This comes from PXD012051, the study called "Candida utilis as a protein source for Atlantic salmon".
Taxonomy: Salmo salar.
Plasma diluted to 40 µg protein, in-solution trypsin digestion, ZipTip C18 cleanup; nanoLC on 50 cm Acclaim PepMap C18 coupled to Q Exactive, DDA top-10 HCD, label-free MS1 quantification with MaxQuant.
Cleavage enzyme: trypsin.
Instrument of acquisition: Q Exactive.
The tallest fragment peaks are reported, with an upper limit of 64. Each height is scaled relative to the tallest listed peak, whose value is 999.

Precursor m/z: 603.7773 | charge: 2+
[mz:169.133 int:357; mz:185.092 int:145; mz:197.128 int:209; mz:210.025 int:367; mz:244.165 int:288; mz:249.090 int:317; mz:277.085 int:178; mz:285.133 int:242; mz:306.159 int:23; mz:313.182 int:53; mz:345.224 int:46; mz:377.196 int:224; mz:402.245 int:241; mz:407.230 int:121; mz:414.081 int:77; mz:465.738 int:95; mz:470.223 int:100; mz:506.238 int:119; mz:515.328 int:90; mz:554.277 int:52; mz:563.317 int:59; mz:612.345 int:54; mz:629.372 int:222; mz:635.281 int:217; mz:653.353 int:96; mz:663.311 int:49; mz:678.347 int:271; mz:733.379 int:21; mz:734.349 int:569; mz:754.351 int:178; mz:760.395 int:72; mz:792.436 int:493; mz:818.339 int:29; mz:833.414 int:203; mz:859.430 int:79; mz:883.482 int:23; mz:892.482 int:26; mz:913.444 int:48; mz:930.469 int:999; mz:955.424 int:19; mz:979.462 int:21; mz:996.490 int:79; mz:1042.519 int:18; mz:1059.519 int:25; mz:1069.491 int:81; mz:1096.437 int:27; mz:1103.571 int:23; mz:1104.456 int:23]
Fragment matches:
| m/z | ion |
|---|---|
| 377.196 | y3+ |
| 506.238 | y4+ |
| 635.281 | y5+ |
| 734.349 | y6+ |
| 833.414 | y7+ |
| 930.469 | y8+ |
| 465.738 | y8++ |
| 1059.519 | y9+ |
| 277.085 | b2+ |
| 913.444 | y8-NH3+ |
| 249.090 | a2+ |
| 169.133 | int PV-CO |
| 197.128 | int PV |
| 554.277 | int PVVEE |
Putative peptide: M[Oxidation]EPVVEEMRA
Probability: 99%
Modified residues: oxidation on M1
Monoisotopic mass: 1205.5420 Da
Error: -1.7 ppm
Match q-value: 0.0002
Source protein: Apolipoprotein A-I (APOA1, B5XBH3)
Protein's organism: Salmo salar
Neutral mass: 1205.540 Da
Termini: one end was not made by the enzyme
Order taken from the database: M8-A10